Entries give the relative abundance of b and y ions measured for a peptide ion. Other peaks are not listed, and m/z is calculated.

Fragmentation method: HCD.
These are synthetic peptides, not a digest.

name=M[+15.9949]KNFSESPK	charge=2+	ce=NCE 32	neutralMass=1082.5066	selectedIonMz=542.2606
Mass,int,Annotation
147.113,18,y1
244.166,70,y2
276.138,27,b2
331.198,33,y3
460.240,12,y4
468.743,12,y8²⁺
537.249,3,b4
547.272,24,y5
694.341,58,y6
753.324,3,b6
808.384,100,y7
840.356,15,b7
936.479,12,y8
END

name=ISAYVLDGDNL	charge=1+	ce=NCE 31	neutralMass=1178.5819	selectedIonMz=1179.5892
Mass,int,Annotation
201.123,15,b2
246.145,11,y2
272.160,40,b3
435.224,80,b4
533.220,19,y5
534.292,100,b5
646.304,36,y6
647.376,22,b6
745.373,13,y7
762.403,13,b7
934.452,7,b9
END

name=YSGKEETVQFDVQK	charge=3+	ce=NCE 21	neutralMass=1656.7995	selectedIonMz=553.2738
Mass,int,Annotation
147.113,11,y1
251.103,33,b2
275.171,7,y2
318.671,10,y5²⁺
347.656,2,b6²⁺
374.240,9,y3
382.701,41,y6²⁺
398.180,28,b7²⁺
432.235,16,y7²⁺
436.219,2,b4
447.714,29,b8²⁺
482.759,3,y8²⁺
489.267,23,y4
511.743,53,b9²⁺
547.280,47,y9²⁺
565.262,2,b5
585.277,5,b10²⁺
636.335,92,y5
642.791,9,b11²⁺
675.849,1,y11²⁺
692.325,3,b12²⁺
694.304,7,b6
704.359,70,y12²⁺
747.875,75,y13²⁺
756.354,4,b13²⁺
764.394,100,y6
795.352,51,b7
863.462,7,y7
894.420,25,b8
964.510,1,y8
1022.479,4,b9
END

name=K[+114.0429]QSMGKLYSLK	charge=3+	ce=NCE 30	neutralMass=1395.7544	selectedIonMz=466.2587
Mass,int,Annotation
147.113,64,y1
260.197,15,y2
312.192,14,y5²⁺
347.229,30,y3
371.204,9,b2
404.750,20,y7²⁺
444.242,5,b7²⁺
458.236,9,b3
470.270,8,y8²⁺
510.292,83,y4
513.786,100,y9²⁺
577.816,43,y10²⁺
589.276,21,b4
623.376,79,y5
646.298,5,b5
751.471,8,y6
774.393,4,b6
808.493,43,y7
1026.565,34,y9
1137.572,6,b9
1154.624,8,y10
END

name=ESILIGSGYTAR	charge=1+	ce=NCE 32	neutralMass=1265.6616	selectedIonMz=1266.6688
Mass,int,Annotation
175.119,100,y1
217.082,10,b2
246.156,26,y2
330.166,91,b3
347.204,13,y3
443.250,67,b4
556.334,17,b5
567.289,23,y5
711.342,36,y7
824.426,20,y8
920.472,21,b9
937.510,15,y9
1137.626,88,y11
END

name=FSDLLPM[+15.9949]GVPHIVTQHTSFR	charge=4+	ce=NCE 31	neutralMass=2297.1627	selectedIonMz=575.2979
Mass,int,Annotation
175.119,6,y1
235.108,12,b2
322.187,1,y2
324.167,2,y5²⁺
350.135,27,b3
409.219,6,y3
438.720,4,y7²⁺
441.570,4,y11³⁺
463.219,11,b4
488.254,5,y8²⁺
493.600,1,y13³⁺
510.267,12,y4
542.612,2,y14³⁺
544.796,6,y9²⁺
574.963,100,y15³⁺
576.303,14,b5
612.658,8,y16³⁺
613.325,12,y10²⁺
647.326,12,y5
661.852,51,y11²⁺
662.342,33,b12²⁺
739.897,11,y13²⁺
762.400,1,b14²⁺
775.385,6,y6
813.414,14,y14²⁺
861.941,47,y15²⁺
876.432,22,y7
877.412,8,b8
918.483,5,y16²⁺
975.501,20,y8
1088.585,8,y9
1225.644,2,y10
1322.696,14,y11
1323.677,11,b12
END

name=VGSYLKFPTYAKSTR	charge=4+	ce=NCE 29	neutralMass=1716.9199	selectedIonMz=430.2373
Mass,int,Annotation
157.097,5,b2
175.119,4,y1
244.129,1,b3
246.150,4,y4²⁺
276.167,3,y2
281.669,6,y5²⁺
308.503,2,y8³⁺
363.199,24,y3
400.224,2,y10³⁺
413.725,4,y7²⁺
437.919,3,y11³⁺
462.251,33,y8²⁺
491.294,15,y4
492.273,15,y12³⁺
515.277,2,b14³⁺
521.284,16,y13³⁺
535.785,33,y9²⁺
540.291,100,y14³⁺
562.331,16,y5
599.833,18,y10²⁺
656.375,10,y11²⁺
725.394,8,y6
737.906,3,y12²⁺
826.442,4,y7
923.495,9,y8
1070.563,2,y9
END

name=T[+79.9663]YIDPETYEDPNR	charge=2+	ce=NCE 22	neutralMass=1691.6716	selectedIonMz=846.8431
Mass,int,Annotation
175.119,3,y1
345.085,10,b2
386.215,22,y3
458.169,32,b3
501.242,13,y4
560.749,26,y9²⁺
573.196,8,b4
618.262,13,y10²⁺
630.284,13,y5
674.804,14,y11²⁺
756.336,5,y12²⁺
793.348,17,y6
894.395,11,y7
1023.438,3,y8
1120.491,100,y9
1235.517,88,y10
1348.602,14,y11
1511.665,5,y12
END

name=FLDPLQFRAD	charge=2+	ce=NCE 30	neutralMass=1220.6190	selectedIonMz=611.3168
Mass,int,Annotation
261.160,26,b2
361.183,6,y3
375.201,1,y6²⁺
376.187,24,b3
423.727,38,y7²⁺
473.239,2,b4
481.241,12,y8²⁺
508.251,17,y4
636.310,21,y5
714.382,2,b6
749.394,13,y6
846.447,100,y7
961.474,55,y8
1074.558,3,y9
END

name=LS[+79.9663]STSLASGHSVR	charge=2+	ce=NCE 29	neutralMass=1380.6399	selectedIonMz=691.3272
Mass,int,Annotation
175.119,2,y1
361.219,2,y3
457.246,2,y9²⁺
498.278,2,y4
507.770,2,y10²⁺
551.286,2,y11²⁺
555.300,4,y5
642.332,100,y6
713.369,18,y7
826.453,6,y8
913.485,8,y9
1014.533,2,y10
END

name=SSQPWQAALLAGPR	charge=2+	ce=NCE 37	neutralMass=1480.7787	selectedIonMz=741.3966
Mass,int,Annotation
175.071,5,b2
175.119,5,y1
272.172,6,y2
303.130,4,b3
329.193,19,y3
400.183,2,b4
400.230,22,y4
513.314,23,y5
586.262,1,b5
590.335,3,y11²⁺
626.398,24,y6
697.436,50,y7
768.473,91,y8
896.531,79,y9
1082.611,33,y10
1179.663,100,y11
END

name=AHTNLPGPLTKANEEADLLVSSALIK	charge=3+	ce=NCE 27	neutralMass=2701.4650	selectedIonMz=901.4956
Mass,int,Annotation
147.113,2,y1
209.103,15,b2
260.197,3,y2
310.151,4,b3
424.194,4,b4
537.278,18,b5
618.382,4,y6
717.451,4,y7
722.881,1,b14²⁺
787.402,3,b15²⁺
822.921,2,b16²⁺
830.535,4,y8
880.434,4,b17²⁺
901.489,100,b9
936.976,4,b18²⁺
943.619,2,y9
993.518,4,b19²⁺
1006.567,1,y19²⁺
1035.078,2,y20²⁺
1043.052,2,b20²⁺
1058.646,3,y10
1083.604,31,y21²⁺
1129.683,3,y11
1140.146,3,y22²⁺
1197.168,3,y23²⁺
1222.145,1,b24²⁺
1247.692,9,y24²⁺
1258.725,2,y12
1278.687,1,b25²⁺
1387.768,2,y13
1501.811,2,y14
1572.848,3,y15
END

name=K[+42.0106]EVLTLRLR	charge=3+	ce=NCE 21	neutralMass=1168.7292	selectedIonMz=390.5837
Mass,int,Annotation
175.119,2,y1
300.155,14,b2
329.722,5,y5²⁺
386.264,20,y6²⁺
399.224,4,b3
435.798,100,y7²⁺
500.319,79,y8²⁺
END